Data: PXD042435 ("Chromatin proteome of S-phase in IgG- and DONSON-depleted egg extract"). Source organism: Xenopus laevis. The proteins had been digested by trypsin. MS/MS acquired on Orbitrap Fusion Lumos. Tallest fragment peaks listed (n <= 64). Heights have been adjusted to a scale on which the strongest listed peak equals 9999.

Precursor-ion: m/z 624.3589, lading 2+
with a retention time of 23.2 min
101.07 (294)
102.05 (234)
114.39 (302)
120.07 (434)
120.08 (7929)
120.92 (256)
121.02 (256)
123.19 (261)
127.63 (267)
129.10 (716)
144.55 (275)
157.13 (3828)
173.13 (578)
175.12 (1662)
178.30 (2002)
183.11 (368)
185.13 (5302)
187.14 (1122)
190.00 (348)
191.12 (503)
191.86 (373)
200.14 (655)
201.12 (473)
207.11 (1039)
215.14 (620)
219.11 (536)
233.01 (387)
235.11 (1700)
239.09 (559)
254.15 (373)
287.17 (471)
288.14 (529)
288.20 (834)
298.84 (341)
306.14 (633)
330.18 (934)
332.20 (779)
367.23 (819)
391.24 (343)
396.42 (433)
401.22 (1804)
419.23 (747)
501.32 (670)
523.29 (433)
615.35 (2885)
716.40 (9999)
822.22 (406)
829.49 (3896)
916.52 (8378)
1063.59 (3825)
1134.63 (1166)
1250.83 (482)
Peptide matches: {"LAFSITNNVIR": "near certain"}
Modified residues: none
Elemental formula: C56H94N16O16
Theoretical neutral mass: 1246.7034 Da
Precursor error: -0.1 ppm
Backbone bonds with an ion: 9 of 10
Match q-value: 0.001
Protein's organism: Xenopus laevis
Measured neutral mass: 1246.703 Da
Stretches of unproven order: N8-V9
Fragment ions:
120.08 → imm(F)
157.13 → a2
173.13 → internal SI-CO
175.12 → y1
183.11 → internal SI-H2O
185.13 → b2
187.14 → internal IT-CO
191.12 → internal AF-CO
201.12 → internal SI
207.11 → internal FS-CO
215.14 → internal IT
219.11 → internal AF
235.11 → internal FS
288.20 → y2
306.14 → internal AFS
332.20 → b3
391.24 → a4
401.22 → b4-H2O
419.23 → b4
501.32 → y4
523.29 → y9-H2O^2+
615.35 → y5
716.40 → y6
829.49 → y7
916.52 → y8
1063.59 → y9
1134.63 → y10